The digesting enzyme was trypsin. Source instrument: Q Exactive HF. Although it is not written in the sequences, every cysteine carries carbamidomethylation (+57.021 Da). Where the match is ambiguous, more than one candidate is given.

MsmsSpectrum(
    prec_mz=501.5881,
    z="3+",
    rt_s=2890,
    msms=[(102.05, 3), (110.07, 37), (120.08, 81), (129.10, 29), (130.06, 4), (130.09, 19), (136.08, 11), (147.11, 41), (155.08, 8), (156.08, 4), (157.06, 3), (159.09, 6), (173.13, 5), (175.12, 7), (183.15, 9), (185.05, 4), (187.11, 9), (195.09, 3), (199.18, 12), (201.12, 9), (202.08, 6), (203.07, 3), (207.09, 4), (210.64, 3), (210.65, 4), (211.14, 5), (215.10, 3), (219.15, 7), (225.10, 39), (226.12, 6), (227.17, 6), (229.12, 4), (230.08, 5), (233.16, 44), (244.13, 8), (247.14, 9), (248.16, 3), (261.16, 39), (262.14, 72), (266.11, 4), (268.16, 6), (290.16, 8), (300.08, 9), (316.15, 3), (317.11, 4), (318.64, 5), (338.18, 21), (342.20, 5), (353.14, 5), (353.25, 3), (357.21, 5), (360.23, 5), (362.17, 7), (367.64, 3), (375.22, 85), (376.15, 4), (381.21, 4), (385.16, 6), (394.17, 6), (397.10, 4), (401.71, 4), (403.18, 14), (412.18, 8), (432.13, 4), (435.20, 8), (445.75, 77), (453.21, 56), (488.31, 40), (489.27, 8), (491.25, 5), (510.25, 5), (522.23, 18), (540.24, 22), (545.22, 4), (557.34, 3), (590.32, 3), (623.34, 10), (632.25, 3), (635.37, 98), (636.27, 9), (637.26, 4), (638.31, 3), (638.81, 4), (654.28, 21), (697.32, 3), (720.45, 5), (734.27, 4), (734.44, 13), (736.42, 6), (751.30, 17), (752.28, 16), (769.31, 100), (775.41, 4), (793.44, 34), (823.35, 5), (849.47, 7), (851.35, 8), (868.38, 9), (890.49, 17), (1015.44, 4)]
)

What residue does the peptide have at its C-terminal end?
K = lysine.

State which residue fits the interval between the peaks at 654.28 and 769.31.
Spacing 115.03 -> aspartate (D), residue mass 115.03.

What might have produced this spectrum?
HSLDSNDVFILDK (0.99)

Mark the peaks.
- 147.11: y1
- 262.14: y2
- 375.22: y3
- 488.31: y4
- 635.37: y5
- 734.44: y6
- 849.47: y7
- 225.10: b2
- 338.18: b3
- 453.21: b4
- 540.24: b5
- 654.28: b6
- 769.31: b7
- 385.16: b7 2+
- 868.38: b8
- 1015.44: b9
- 129.10: y1-H2O
- 130.09: y1-NH3
- 244.13: y2-H2O
- 357.21: y3-H2O
- 207.09: b2-H2O
- 435.20: b4-H2O
- 522.23: b5-H2O
- 636.27: b6-H2O
- 318.64: b6-H2O 2+
- 751.30: b7-H2O
- 752.28: b7-NH3
- 376.15: b7-H2O 2+
- 851.35: b8-NH3
- 173.13: internal-SL-CO
- 185.05: internal-DS-H2O
- 187.11: internal-DV-CO
- 199.18: internal-IL-CO
- 201.12: internal-SL
- 202.08: internal-SN
- 203.07: internal-DS
- 215.10: internal-DV
- 219.15: internal-VF-CO
- 227.17: internal-IL
- 229.12: internal-LD
- 230.08: internal-ND
- 233.16: internal-FI-CO
- 247.14: internal-VF
- 261.16: internal-FI
- 316.15: internal-SLD
- 317.11: internal-DSN
- 342.20: internal-ILD
- 360.23: internal-VFI
- 362.17: internal-DVF
- 432.13: internal-DSND
- 489.27: internal-FILD
- 110.07: immonium H
- 120.08: immonium F

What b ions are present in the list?
b2, b3, b4, b5, b6, b7, b8 and b9.

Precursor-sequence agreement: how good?
Taking 501.5877 as the calculated m/z, the error equals +0.8 ppm.